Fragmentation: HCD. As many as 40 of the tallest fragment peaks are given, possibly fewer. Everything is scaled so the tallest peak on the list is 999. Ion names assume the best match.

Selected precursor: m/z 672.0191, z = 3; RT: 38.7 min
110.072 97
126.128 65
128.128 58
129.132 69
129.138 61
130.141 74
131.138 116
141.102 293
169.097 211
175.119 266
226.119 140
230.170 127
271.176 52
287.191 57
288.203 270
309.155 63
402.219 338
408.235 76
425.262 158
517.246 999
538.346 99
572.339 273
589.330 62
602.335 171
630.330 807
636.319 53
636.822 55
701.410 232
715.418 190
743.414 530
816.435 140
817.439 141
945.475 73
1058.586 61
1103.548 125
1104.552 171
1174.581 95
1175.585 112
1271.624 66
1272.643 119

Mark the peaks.
y1	175.119
y2	288.203
y3	425.262
y4	538.346
y5	701.410
y6	816.435
y7	945.475
y9	1103.548
y10	1174.581
y11	1271.624
y11 2+	636.319
y2-NH3	271.176
y3-NH3	408.235
internal PAG	226.119
H immonium	110.072
y11 2+ iso1	636.822
y6 iso1	817.439
y9 iso1	1104.552
y10 iso1	1175.585

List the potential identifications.
TKGDDLLPAGTEDYIHIR (probable, 90%)

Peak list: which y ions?
y1, y2, y3, y4, y5, y6, y7, y9, y10 and y11.

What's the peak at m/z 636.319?
Ion y11 2+ is the peak at m/z 636.319: the last 11 residues (PAGTEDYIHIR), charge 2+.